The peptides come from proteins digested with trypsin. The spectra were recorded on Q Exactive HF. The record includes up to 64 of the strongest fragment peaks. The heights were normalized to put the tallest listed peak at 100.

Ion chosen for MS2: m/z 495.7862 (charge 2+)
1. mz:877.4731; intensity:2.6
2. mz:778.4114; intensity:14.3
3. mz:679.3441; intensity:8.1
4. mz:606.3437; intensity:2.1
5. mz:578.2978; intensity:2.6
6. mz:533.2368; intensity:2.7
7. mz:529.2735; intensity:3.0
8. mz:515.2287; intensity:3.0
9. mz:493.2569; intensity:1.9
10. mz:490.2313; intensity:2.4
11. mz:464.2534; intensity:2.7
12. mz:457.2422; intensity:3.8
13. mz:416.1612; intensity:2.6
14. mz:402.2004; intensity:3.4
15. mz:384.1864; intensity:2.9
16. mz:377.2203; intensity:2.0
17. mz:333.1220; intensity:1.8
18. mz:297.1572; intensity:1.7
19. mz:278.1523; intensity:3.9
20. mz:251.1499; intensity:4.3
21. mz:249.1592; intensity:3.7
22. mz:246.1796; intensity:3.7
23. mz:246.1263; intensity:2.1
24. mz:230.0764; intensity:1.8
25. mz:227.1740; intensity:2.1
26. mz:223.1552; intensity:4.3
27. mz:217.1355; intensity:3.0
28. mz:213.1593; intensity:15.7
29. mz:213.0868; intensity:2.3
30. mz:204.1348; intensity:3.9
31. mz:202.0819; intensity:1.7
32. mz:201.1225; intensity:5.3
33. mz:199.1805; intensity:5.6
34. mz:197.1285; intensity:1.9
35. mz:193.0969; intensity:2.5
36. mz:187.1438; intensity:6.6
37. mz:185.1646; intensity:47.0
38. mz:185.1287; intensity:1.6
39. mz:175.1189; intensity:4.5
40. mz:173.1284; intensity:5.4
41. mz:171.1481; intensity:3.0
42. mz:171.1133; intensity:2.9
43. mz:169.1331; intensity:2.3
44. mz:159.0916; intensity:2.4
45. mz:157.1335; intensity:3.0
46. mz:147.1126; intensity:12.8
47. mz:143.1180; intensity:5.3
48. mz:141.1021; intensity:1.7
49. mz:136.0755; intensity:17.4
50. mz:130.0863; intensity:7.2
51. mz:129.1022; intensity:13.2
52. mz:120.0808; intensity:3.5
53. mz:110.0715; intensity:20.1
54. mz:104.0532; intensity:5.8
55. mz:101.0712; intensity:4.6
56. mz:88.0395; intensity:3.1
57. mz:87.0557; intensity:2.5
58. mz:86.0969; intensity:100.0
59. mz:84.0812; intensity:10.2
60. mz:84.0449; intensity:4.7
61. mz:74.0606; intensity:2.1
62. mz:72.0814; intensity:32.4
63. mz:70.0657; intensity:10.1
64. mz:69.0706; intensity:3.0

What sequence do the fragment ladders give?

For the precursor at m/z 495.7862 in charge state 2+, the neutral mass is 989.558 Da.

We read the y series from the C-terminus, starting from water plus a proton (19.018):
y1 147.1126: +128.0948 = K
y2 246.1796: +99.0670 = V
y3 377.2203: +131.0407 = M
y4 464.2534: +87.0331 = S
y5 578.2978: +114.0444 = N
y6 679.3441: +101.0463 = T
y7 778.4114: +99.0673 = V
y8 877.4731: +99.0617 = V
Last y -> MH+ (whole peptide): 113.09 = L/I

Matched peptide: IVVTNSMVK. Calculated mass: 989.558 Da. The masses do not tell L from I, so that choice is not read from the ladders.

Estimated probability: 99%
Identified fragments: 147.1126 y1, 246.1796 y2, 377.2203 y3, 464.2534 y4, 578.2978 y5, 679.3441 y6, 778.4114 y7, 877.4731 y8, 213.1593 b2, 129.1022 y1-H2O, 130.0863 y1-NH3, 185.1646 a2, 173.1284 int VT-CO, 201.1225 int VT, 202.0819 int NS, 333.1220 int NSM, 402.2004 int VTNS, 72.0814 imm(V), 74.0606 imm(T), 84.0812 imm(K-NH3), 86.0969 imm(L/I), 87.0557 imm(N), 104.0532 imm(M)